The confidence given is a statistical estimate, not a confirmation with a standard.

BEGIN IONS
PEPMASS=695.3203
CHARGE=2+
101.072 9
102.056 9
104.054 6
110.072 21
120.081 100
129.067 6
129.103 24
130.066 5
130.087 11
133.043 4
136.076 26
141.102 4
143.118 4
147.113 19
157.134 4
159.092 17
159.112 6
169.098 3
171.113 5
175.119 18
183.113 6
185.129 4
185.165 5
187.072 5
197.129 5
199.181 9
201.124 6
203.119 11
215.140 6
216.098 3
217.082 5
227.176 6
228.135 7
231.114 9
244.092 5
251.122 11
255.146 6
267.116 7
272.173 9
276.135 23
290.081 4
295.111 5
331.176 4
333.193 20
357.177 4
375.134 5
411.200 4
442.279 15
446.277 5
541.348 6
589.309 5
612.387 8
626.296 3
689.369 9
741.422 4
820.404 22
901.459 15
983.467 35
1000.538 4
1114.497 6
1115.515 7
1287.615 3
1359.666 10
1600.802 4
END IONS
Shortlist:
  GAFMYMNELWK	near certain, 99%
PTMs: none | Elemental formula: C65H92N14O16S2 | Share of listed intensity explained: 57% | Backbone bonds with an ion: 8 of 10 | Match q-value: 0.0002 | Protein: Ribosomal protein L15 (Tb06.30P15.400, Q586H6) | Protein's organism: Trypanosoma brucei | Precursor neutral mass: 1388.626 Da | Order not shown by the fragments: G1-A2, N7-E8
Fragment matches: y1+ 147.113 | y2+ 333.193 | y3+ 446.277 | y5+ 689.369 | y6+ 820.404 | y7+ 983.467 | y8+ 1114.497 | b2+ 129.067 | b3+ 276.135 | y1-H2O+ 129.103 | y1-NH3+ 130.087 | a2+ 101.072 | int. NE-CO 216.098 | int. NE 244.092 | int. MY-CO 267.116 | int. MY 295.111 | int. NEL 357.177 | int. MNE 375.134 | imm(E) 102.056 | imm(M) 104.054 | imm(F) 120.081 | imm(Y) 136.076 | imm(W) 159.092

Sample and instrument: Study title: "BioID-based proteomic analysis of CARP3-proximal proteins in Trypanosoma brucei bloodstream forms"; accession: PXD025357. The sample analysed here came from Trypanosoma brucei. Sample details: material: cells; time: bloodstream form. The digest was prepared with trypsin. The instrument was Q Exactive. The peak lists were processed by MaxQuant, which moves fragments of known charge to their 1+ m/z.